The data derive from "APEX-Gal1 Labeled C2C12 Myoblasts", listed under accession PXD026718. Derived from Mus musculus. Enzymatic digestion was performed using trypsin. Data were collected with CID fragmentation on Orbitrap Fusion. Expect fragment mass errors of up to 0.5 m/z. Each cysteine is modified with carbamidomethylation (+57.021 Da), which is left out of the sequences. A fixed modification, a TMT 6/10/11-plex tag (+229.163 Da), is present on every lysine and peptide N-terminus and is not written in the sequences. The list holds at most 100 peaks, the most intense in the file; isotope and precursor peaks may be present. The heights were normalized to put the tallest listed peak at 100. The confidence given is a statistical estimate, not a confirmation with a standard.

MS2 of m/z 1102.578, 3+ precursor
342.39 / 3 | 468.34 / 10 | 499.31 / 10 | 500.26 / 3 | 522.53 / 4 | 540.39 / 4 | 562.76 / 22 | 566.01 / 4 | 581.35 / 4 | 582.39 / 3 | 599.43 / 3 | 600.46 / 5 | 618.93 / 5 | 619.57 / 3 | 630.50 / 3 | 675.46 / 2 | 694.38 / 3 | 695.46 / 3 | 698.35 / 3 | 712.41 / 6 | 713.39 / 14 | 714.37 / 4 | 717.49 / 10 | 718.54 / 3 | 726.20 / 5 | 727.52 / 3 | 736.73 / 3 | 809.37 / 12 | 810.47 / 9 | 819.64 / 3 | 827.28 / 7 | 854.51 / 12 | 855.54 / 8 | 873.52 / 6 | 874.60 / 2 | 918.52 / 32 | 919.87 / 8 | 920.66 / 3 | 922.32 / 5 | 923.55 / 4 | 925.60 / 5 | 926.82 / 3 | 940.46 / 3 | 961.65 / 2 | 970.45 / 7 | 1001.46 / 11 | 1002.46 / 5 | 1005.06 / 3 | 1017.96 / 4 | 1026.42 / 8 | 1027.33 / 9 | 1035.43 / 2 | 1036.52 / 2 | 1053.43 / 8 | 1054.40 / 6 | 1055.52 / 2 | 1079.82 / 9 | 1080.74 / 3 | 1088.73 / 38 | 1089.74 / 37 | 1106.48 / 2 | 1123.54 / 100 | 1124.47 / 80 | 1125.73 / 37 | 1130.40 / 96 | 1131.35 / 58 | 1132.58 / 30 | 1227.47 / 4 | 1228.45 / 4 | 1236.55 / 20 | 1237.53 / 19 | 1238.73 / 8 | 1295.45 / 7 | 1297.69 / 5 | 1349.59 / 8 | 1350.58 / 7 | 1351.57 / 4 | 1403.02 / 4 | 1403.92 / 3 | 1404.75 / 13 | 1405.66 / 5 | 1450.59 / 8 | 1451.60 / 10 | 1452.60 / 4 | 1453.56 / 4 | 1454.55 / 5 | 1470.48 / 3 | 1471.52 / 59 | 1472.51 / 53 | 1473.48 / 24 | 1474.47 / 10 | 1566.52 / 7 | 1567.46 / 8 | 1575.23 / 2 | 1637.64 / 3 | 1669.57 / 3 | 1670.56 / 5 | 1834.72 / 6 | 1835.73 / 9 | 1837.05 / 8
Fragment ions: 499.31 is b3, 500.26 is b3 isotope, 562.76 is y10^2+, 600.46 is b4, 630.50 is y5, 695.46 is b5-H2O, 713.39 is b5, 714.37 is b5 isotope, 717.49 is y6, 718.54 is y6 isotope, 854.51 is y7, 855.54 is y7 isotope, 873.52 is b6, 874.60 is b6 isotope, 925.60 is y8, 1001.46 is b7, 1002.46 is b7 isotope, 1026.42 is y9, 1079.82 is y19-H2O^2+, 1088.73 is y19^2+, 1123.54 is y10, 1124.47 is y10 isotope, 1130.40 is b8, 1131.35 is b8 isotope, 1227.47 is b9, 1228.45 is b9 isotope, 1236.55 is y11, 1237.53 is y11 isotope, 1450.59 is y13, 1471.52 is b11, 1472.51 is b11 isotope, 1566.52 is b26^2+
Putative peptide: GPDTICQEPPFPTWTLLPTAHSQTLLR 99%
Modifications: only the fixed ones
Molecular formula: C147[13C]4H234N37[15N]O43S
Calculated mass: 3304.7117 Da
Matched intensity: 59%
Bond coverage: 17 of 26
Protein match: Adhesion G protein-coupled receptor E5 (Adgre5, Q9Z0M6)
Location: 255-281
Protein's organism: Mus musculus
Neutral mass: 3304.712 Da